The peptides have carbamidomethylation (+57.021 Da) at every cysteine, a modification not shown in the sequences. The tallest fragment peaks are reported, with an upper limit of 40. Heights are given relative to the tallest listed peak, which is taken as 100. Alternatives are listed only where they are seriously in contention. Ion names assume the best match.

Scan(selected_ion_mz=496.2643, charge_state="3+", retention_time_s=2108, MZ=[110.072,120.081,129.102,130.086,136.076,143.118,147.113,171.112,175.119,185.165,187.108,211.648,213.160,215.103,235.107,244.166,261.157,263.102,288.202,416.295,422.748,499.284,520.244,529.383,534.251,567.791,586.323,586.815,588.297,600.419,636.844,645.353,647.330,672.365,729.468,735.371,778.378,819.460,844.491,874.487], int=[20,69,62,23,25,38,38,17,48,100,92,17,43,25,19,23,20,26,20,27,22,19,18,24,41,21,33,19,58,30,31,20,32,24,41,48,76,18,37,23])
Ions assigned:
- y(1), 175.12
- a(2), 187.11
- b(2), 215.10
- y(4)-NH3, 499.28
- y(10) 2+, 586.32
- y(11) 2+, 636.84
- y(5), 645.35
- y(7), 874.49
Assignment: DVTPEATKEVIER - very likely, 90%
PTMs: none
Calculated mass: 1485.7675 Da
Error: +2.4 ppm
Protein: Gephyrin (Gphn, Q8BUV3)
Protein positions: 94-106
Organism: Mus musculus
Stretches of unproven order: D1-V2, P4-A6, T7-K8, E9-E12

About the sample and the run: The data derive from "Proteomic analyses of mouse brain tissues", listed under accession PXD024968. Organism of origin: Mus musculus. Digestion of the proteins employed trypsin. Run on Q Exactive HF, fragmented with HCD.